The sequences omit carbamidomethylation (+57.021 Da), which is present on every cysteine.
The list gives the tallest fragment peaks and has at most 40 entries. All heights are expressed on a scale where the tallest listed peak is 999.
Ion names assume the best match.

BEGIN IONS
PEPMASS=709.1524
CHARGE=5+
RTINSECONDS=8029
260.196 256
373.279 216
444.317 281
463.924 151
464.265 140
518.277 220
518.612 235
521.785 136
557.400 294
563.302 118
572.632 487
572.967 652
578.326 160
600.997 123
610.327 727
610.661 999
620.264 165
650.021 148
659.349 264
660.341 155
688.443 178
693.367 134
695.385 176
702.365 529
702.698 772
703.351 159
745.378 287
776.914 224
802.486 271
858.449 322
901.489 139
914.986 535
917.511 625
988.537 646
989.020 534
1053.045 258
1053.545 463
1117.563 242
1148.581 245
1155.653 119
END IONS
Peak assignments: y2 +IK at 260.20, y3 +L at 373.28, y4 +A at 444.32, y5 +L at 557.40, y6 +M at 688.44, y7 +N at 802.49, y8 +D at 917.51, y9 +A at 988.54, y10 +C at 1148.58, b9^2 at 521.79, b10 +I at 1155.65, b10^2 at 578.33, b12^2 +PH at 695.39, b12^3 at 463.92, b13^2 +Y at 776.91, b13^3 at 518.28, b14^2 +Y at 858.45, b14^3 at 572.63, b15^2 +L at 914.99, b15^3 at 610.33, b16^3 +F at 659.35, b17^2 +E at 1053.05, b17^3 at 702.37, b18^2 +E at 1117.56, b18^3 at 745.38, b13^3 M+1 at 518.61, b14^3 M+1 at 572.97, b15^3 M+1 at 610.66, b17^3 M+1 at 702.70, b17^2 M+1 at 1053.55
Best hit: RLTQSKNVDIPHYYLFEECCADNMLALIK [99%]
Mods: only the fixed ones
Elemental formula: C156H245N41O47S3
Residues whose order the peaks leave open: R1-D9, P11-H12, I28-K29

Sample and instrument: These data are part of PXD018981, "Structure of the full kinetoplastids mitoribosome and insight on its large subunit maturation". The study covers Leishmania tarentolae and Trypanosoma cruzi cruzi. The sample was digested using trypsin. The data come from Q Exactive.